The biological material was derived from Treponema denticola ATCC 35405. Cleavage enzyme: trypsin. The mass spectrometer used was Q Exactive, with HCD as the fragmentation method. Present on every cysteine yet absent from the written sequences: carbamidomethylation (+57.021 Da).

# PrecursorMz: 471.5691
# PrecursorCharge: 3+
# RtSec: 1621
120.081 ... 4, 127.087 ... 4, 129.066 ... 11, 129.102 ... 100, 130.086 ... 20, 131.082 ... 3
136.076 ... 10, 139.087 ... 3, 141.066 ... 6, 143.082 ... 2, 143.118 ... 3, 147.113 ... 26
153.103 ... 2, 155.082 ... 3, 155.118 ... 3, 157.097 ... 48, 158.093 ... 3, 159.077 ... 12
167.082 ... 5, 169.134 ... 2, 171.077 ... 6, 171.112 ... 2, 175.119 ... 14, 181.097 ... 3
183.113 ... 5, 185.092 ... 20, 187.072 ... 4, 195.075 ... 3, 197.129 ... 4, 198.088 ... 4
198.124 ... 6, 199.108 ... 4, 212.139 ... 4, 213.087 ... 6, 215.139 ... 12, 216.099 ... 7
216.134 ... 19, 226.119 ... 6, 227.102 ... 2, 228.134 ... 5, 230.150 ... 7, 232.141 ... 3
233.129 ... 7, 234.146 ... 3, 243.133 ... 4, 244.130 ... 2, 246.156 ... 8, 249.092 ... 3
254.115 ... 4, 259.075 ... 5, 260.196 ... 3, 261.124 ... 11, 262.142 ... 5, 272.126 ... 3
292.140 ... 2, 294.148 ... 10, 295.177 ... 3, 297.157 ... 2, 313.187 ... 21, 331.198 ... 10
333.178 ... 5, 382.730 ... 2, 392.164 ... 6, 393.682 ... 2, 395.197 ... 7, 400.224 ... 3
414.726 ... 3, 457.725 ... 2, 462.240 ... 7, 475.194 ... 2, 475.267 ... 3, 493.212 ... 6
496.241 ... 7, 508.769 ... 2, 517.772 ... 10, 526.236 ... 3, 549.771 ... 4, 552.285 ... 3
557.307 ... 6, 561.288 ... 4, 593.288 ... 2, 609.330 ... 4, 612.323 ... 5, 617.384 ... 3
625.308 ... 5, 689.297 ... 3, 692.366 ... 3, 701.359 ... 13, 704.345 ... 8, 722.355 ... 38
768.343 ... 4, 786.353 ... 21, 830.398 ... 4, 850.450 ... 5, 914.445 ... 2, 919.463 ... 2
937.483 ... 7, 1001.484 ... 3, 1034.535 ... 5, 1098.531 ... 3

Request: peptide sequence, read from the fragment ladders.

Converting the precursor at m/z 471.5691 (3+) to neutral mass gives 1411.685 Da.

y ladder, read from the C-terminal end, beginning with water plus a proton (19.018):
y1 147.113: +128.095 = K
y2 294.148: +147.035 = M(+15.99)
y3 395.197: +101.049 = T
y4 526.236: +131.039 = M
y5 689.297: +163.061 = Y
y6 786.353: +97.056 = P
y7 914.445: +128.092 = K
y8 1001.484: +87.039 = S
y9 1098.531: +97.047 = P
What remains between the final y ion and the whole peptide (MH+)? 314.16 = a gap that may be K + W (this step gives no order)

b ions, from the N-terminus, starting at a proton (1.007):
b? 157.097: +156.090 = a gap that may be R, or G + V (this step gives no order)
b? 228.134: +71.037 = A

The complement of y 1098.531 lies 87.04 from b 228.134: S

From these steps alone: <gap 156.090>ASPSKPYMTM[Oxidation]K.

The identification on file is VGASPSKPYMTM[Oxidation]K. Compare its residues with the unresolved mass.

VG accounts for the 156.090 gap (calc. 156.090).
Peptide mass: 1411.684 Da (calculated).

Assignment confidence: 98%
What each peak is: 147.11: y1 +K | 294.15: y2 +M[Oxidation] | 395.20: y3 +T | 526.24: y4 +M | 689.30: y5 +Y | 786.35: y6 +P | 393.68: y6++ | 914.45: y7 +K | 457.73: y7++ | 1001.48: y8 +S | 1098.53: y9 +P | 549.77: y9++ | 593.29: y10++ +S | 157.10: b2 +VG | 228.13: b3 +A | 130.09: y1-NH3 | 230.15: y2-CH4SO | 331.20: y3-CH4SO | 462.24: y4-CH4SO | 722.36: y6-CH4SO | 768.34: y6-H2O | 850.45: y7-CH4SO | 937.48: y8-CH4SO | 1034.54: y9-CH4SO | 517.77: y9-CH4SO++ | 561.29: y10-CH4SO++ | 139.09: b2-H2O | 297.16: b4-H2O | 609.33: b7-H2O | 129.10: a2 | 198.09: internal-GAS-H2O | 216.10: internal-GAS | 254.12: internal-SPS-H2O | 272.13: internal-SPS | 295.18: internal-PSK-H2O | 313.19: internal-PSK | 392.16: internal-PYM | 493.21: internal-PYMT | 704.35: internal-PSKPYM | 136.08: immonium Y